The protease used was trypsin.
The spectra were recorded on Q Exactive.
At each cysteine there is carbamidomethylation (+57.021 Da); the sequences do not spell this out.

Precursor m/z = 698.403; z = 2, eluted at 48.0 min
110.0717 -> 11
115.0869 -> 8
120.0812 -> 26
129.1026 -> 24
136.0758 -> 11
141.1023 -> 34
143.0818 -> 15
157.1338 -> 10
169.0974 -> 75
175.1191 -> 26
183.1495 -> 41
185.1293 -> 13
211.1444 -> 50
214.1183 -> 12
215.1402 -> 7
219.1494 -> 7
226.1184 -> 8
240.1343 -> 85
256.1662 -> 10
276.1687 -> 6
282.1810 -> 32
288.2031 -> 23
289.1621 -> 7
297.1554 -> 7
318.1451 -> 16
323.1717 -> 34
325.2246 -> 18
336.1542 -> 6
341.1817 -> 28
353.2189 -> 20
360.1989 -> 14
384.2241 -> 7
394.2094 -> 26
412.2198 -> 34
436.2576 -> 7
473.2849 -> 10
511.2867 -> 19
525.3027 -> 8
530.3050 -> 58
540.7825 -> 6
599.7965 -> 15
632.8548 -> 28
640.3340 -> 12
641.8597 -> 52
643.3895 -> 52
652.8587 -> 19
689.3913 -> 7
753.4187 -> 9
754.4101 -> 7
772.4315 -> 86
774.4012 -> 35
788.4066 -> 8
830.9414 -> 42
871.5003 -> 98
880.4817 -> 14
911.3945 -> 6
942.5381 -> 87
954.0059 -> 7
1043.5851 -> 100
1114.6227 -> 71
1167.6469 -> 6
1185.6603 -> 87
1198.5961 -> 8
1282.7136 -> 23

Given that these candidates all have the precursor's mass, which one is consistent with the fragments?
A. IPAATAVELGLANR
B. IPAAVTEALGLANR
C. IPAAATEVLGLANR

The answer is A. Totals of matched b and y ions: 20 for A, 15 for B and 18 for C.

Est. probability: 0.99
Explained peaks:
115.0869,internal AA-CO
141.1023,internal PA-CO
143.0818,internal AA
157.1338,internal LA-CO
169.0974,internal PA
175.1191,y1
183.1495,a2
185.1293,internal LA
211.1444,b2
240.1343,internal PAA
282.1810,b3
289.1621,y2
325.2246,a4
341.1817,internal PAAT
353.2189,b4
360.1989,y3
412.2198,internal PAATA
436.2576,y8^2
473.2849,y4
511.2867,internal PAATAV
525.3027,b6
530.3050,y5
632.8548,y13-H2O^2
641.8597,y13^2
643.3895,y6
689.3913,p-H2O^2
753.4187,b8
772.4315,y7
871.5003,y8
942.5381,y9
1043.5851,y10
1114.6227,y11
1167.6469,y12-H2O
1185.6603,y12
1282.7136,y13